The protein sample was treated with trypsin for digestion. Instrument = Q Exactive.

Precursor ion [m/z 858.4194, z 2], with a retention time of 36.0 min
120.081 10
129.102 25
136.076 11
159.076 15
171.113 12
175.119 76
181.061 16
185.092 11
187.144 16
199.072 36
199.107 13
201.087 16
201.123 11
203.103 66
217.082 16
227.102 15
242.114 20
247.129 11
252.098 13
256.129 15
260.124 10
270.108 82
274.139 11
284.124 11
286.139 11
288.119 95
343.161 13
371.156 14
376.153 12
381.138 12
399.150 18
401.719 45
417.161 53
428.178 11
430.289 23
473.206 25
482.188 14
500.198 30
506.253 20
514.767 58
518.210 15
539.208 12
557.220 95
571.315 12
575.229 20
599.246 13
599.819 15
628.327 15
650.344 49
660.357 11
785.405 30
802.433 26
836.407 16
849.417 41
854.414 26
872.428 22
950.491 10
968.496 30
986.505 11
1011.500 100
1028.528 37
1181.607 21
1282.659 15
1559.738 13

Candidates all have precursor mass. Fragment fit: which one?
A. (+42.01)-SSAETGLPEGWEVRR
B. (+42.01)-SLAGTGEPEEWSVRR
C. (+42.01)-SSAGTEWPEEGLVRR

Option: A; peptide: (+42.01)-SSAETGLPEGWEVRR. Compare the matched b and y ions: 13 for A, 2 for B and 6 for C.

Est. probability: 99%
Marked peaks:
| m/z | ion |
|---|---|
| 175.119 | y_1 |
| 430.289 | y_3 |
| 802.433 | y_6 |
| 1028.528 | y_8 |
| 514.767 | y_8++ |
| 571.315 | y_9++ |
| 599.819 | y_10++ |
| 650.344 | y_11++ |
| 217.082 | b_2 |
| 288.119 | b_3 |
| 417.161 | b_4 |
| 518.210 | b_5 |
| 575.229 | b_6 |
| 785.405 | y_6-NH3 |
| 1011.500 | y_8-NH3 |
| 506.253 | y_8-NH3++ |
| 1181.607 | y_10-NH3 |
| 1282.659 | y_11-NH3 |
| 199.072 | b_2-H2O |
| 270.108 | b_3-H2O |
| 399.150 | b_4-H2O |
| 500.198 | b_5-H2O |
| 557.220 | b_6-H2O |
| 260.124 | a_3 |
| 849.417 | parent-H2O++ |
| 159.076 | int SA |
| 171.113 | int GL |
| 199.107 | int PE-CO |
| 201.087 | int AE |
| 227.102 | int PE |
| 284.124 | int PEG |
| 599.246 | int PEGWE |